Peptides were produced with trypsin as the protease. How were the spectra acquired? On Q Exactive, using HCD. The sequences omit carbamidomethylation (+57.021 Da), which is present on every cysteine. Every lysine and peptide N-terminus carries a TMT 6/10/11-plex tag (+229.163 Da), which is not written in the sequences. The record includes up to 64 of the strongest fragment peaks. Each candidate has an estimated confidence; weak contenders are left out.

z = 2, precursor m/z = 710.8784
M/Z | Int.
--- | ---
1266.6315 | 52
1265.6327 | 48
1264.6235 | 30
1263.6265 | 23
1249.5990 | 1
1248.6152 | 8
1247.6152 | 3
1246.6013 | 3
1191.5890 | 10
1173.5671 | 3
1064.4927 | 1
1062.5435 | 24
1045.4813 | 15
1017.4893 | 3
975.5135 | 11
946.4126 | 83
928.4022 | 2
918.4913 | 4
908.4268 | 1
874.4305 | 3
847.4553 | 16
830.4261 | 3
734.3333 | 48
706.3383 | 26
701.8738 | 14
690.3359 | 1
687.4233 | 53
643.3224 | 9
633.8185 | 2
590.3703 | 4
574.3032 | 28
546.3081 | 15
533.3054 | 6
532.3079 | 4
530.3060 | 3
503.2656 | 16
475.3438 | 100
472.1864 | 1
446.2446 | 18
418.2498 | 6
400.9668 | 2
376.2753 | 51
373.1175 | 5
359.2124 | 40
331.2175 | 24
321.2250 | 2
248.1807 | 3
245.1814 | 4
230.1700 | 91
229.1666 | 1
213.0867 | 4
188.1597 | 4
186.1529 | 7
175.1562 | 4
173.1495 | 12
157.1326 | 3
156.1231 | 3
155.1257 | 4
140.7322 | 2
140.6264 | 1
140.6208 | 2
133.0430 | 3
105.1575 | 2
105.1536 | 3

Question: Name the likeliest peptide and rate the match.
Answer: {"ESGACPDVK": "99%"}

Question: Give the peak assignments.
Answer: 475.34 (y2); 230.17 (whole tag); 946.41 (b7); 687.42 (y4); 376.28 (y1); 734.33 (b5); 359.21 (b1); 574.30 (b4); 706.34 (a5); 331.22 (a1); 1062.54 (y8); 446.24 (b2); 503.27 (b3); 847.46 (y5); 546.31 (a4); 1045.48 (b8); 701.87 (p-H2O^2); 975.51 (y7); 418.25 (a2); 373.12 (internal-CPD); 590.37 (y3); 918.49 (y6); 213.09 (internal-PD); 1017.49 (a8); 133.04 (C(cam) immonium); 830.43 (y5-NH3); 928.40 (b7-H2O); 472.19 (internal-CPDV)

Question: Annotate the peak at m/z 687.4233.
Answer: The peak at m/z 687.4233 is assigned to y4, which represents the last 4 residues (PDVK), charge 1+.

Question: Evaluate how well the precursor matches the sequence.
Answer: With a calculated m/z of 710.8790, the error comes to -0.8 ppm.